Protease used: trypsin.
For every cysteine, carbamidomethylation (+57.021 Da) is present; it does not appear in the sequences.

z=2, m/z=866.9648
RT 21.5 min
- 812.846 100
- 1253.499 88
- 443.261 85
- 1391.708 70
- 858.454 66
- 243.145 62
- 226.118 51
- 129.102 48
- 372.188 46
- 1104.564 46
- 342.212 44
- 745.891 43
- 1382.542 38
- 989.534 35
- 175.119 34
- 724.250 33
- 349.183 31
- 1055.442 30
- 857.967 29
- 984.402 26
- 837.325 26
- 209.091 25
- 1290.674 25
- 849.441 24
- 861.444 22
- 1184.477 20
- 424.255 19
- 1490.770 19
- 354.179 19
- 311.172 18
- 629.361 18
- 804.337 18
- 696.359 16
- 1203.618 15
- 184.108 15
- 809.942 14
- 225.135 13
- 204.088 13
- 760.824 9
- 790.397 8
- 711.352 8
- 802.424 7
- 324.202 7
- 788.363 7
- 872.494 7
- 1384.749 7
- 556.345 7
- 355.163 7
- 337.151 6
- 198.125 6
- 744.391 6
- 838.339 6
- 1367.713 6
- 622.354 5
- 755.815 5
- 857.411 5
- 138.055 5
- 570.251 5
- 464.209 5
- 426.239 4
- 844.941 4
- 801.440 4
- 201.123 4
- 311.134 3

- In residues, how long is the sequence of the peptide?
  16 amino acid residues.

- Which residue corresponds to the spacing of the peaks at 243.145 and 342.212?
  Observed difference: 99.067. Matching residue: valine (V). Residue mass: 99.068.

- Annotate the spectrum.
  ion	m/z
y1 +R	175.119
y3 +SS	349.183
y4 +D	464.209
y7 +NVL	790.397
y8 +A	861.444
y9 +K	989.534
y10 +D	1104.564
y11 +V	1203.618
y12 +S	1290.674
y13 +T	1391.708
y13²⁺	696.359
y14 +V	1490.770
y14²⁺	745.891
y15²⁺ +K	809.942
b2 +NK	243.145
b3 +V	342.212
b4 +T	443.261
b6 +SV	629.361
b7 +D	744.391
b8 +K	872.494
b13	1384.749
b2-H2O	225.135
b2-NH3	226.118
b3-H2O	324.202
b4-NH3	426.239
b13-NH3	1367.713
prec-H2O²⁺	857.967
prec-NH3²⁺	858.454
internal-VT	201.123

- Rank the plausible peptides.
  1) NKVTSVDKANVLDSSR | secure

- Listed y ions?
  y1, y3, y4, y7, y8, y9, y10, y11, y12, y13, y14 and y15.

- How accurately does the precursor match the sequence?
  The computed m/z is 866.9630; the error is therefore +2.0 ppm.